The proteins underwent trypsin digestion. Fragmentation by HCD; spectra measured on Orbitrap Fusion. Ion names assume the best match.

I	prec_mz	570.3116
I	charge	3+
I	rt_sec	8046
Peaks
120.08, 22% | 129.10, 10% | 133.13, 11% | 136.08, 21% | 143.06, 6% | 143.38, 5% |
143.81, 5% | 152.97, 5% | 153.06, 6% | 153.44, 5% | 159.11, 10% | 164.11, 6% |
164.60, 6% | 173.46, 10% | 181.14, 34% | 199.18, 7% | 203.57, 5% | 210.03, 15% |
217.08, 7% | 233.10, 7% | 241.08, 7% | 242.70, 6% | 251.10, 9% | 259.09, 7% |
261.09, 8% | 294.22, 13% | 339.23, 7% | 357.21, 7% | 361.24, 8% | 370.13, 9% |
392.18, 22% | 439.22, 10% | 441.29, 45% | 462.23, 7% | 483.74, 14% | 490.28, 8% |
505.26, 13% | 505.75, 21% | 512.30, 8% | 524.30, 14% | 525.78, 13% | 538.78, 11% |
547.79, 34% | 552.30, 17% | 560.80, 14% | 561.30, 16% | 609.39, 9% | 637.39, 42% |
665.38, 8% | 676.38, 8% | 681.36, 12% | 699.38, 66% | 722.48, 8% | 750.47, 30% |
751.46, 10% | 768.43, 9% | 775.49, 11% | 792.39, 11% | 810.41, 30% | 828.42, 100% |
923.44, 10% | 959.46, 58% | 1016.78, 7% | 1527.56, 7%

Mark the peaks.
Imm-F: 120.08
Imm-Y: 136.08
y1-NH3: 164.11
y1: 181.14
int. ME-CO: 233.10
int. EE-H2O: 241.08
int. EE: 259.09
int. ME: 261.09
y2: 294.22
b3: 361.24
int. DYL: 392.18
y3: 441.29
int. DYLL: 505.26
b4: 524.30
b9-H2O^2: 561.30
a5: 609.39
b5: 637.39
y5-H2O: 681.36
y5: 699.38
b6: 750.47
y6-H2O: 810.41
y6: 828.42
y7: 959.46

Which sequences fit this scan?
IK[Label:2H(4)]DYLLMEEEFIR[Label:13C(6)] (0.99)

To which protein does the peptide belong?
26S proteasome regulatory subunit 4 (PSMC1, P62191), residues 68 to 80.

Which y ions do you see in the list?
y1, y2, y3, y5, y6 and y7.